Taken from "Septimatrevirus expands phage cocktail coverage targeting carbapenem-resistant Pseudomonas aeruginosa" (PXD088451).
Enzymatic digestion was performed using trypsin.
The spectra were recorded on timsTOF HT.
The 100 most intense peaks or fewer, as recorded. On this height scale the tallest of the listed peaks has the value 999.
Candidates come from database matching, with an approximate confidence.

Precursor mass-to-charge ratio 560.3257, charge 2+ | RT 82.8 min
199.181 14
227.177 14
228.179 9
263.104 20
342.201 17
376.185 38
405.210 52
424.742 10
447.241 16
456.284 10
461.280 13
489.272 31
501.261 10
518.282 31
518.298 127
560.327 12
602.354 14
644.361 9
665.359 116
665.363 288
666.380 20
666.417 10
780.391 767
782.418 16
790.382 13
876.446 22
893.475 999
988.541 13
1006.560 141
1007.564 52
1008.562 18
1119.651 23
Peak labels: 893.475 [y(7)] | 780.391 [y(6)] | 665.363 [y(5)] | 1006.560 [y(8)] | 518.298 [y(4)] | 1007.564 [y(8) isotope] | 405.210 [y(3)] | 376.185 [internal-IDF] | 489.272 [internal-LIDF] | 1119.651 [prec] | 876.446 [y(7)-NH3] | 263.104 [internal-DF] | 1008.562 [y(8) 2nd isotope] | 342.201 [internal-LID] | 447.241 [y(7)^2+] | 227.177 [b(2)] | 602.354 [b(5)] | 199.181 [a(2)] | 988.541 [y(8)-H2O] | 560.327 [prec^2+]
Leading candidate: ILIDFLETR, probability 0.99
PTMs: none
Chemical formula: C52H86N12O15
Theoretical neutral mass: 1118.6336 Da
Error: +2.9 ppm
Bonds covered: 6 of 8
Protein: Uncharacterized protein (A0A6M4B9X5)
Residues: 20-28
Neutral mass: 1118.637 Da
Residues whose order the peaks leave open: E7-R9